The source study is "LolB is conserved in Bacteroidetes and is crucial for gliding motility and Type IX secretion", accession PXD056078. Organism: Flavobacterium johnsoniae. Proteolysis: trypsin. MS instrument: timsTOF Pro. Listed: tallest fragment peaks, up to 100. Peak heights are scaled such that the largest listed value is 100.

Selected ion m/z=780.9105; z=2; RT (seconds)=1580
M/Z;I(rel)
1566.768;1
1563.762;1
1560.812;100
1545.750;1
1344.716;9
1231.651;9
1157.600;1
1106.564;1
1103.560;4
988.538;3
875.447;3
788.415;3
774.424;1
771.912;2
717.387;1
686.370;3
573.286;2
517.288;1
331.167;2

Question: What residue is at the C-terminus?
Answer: The residue is lysine (K).

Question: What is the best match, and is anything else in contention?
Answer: {"SEIKDLSAAELQEK": "99%"}

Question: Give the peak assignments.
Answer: 517.288: y4; 573.286: b5; 686.370: b6; 717.387: y6; 771.912: precursor-18^2; 788.415: y7; 875.447: y8; 988.538: y9; 1103.560: y10; 1157.600: b11; 1231.651: y11; 1344.716: y12; 1560.812: precursor